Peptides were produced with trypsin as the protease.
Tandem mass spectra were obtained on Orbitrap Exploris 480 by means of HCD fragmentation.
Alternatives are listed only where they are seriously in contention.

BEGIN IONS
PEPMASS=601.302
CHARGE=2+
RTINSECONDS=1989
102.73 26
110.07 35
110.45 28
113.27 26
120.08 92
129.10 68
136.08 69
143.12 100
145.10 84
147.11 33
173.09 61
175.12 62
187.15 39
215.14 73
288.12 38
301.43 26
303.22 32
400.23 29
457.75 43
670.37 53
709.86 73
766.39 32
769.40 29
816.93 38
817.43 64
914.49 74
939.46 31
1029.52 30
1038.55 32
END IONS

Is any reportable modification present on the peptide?
No reportable modification.

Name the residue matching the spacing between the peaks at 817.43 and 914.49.
A difference of 97.06 is observed; it matches proline (P), residue mass 97.05.

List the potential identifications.
- TADPFAAFYAK [99%]

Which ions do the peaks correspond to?
120.08 imm. F; 129.10 y(1)-H2O; 136.08 imm. Y; 145.10 a(2); 147.11 y(1); 173.09 b(2); 288.12 b(3); 457.75 y(8)++; 670.37 y(6); 817.43 y(7); 914.49 y(8); 1029.52 y(9)

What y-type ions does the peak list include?
y1, y6, y7, y8 and y9.

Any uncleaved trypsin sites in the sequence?
Count: 0.

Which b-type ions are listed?
b2 and b3.

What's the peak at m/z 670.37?
The signal at m/z 670.37 corresponds to y(6), namely the last 6 residues (AAFYAK), charge 1+.